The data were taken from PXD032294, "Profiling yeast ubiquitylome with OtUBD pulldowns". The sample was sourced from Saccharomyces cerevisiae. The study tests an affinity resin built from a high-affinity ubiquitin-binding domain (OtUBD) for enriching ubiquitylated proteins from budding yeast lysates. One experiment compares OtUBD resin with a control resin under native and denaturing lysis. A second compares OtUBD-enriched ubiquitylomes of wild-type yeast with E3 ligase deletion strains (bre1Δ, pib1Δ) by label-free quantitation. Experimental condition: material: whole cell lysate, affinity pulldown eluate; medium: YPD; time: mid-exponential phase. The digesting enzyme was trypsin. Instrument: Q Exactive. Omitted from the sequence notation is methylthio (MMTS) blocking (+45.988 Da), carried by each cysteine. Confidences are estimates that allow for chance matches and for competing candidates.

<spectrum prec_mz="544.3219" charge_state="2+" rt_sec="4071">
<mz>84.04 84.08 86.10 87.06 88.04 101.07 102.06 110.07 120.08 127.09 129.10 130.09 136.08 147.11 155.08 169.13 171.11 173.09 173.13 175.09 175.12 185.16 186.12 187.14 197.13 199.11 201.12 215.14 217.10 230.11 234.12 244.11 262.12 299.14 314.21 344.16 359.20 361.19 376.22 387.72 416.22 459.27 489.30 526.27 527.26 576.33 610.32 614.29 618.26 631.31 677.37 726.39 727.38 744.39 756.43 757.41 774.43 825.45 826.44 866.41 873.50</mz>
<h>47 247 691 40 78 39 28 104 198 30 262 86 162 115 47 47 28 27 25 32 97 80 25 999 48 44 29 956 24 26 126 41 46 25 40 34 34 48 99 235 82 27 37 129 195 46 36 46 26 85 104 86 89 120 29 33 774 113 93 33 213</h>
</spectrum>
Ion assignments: 147.11 [y1], 376.22 [y3], 489.30 [y4], 576.33 [y5], 677.37 [y6], 774.43 [y7], 387.72 [y7 2+], 873.50 [y8], 215.14 [b2], 314.21 [b3], 129.10 [y1-H2O], 130.09 [y1-NH3], 756.43 [y7-H2O], 757.41 [y7-NH3], 197.13 [b2-H2O], 187.14 [a2], 171.11 [int PT-CO], 173.13 [int SI-CO], 199.11 [int PT], 201.12 [int SI], 230.11 [int QT], 84.04 [immonium Q-NH3], 84.08 [immonium K-NH3], 86.10 [immonium L/I], 101.07 [immonium Q]
Candidate: TIVPTSIQTK - near certain
Modifications: none
Theoretical neutral mass: 1086.6285 Da
Explained intensity: 67%
Bond coverage: 7 of 9
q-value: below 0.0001
Observed mass: 1086.629 Da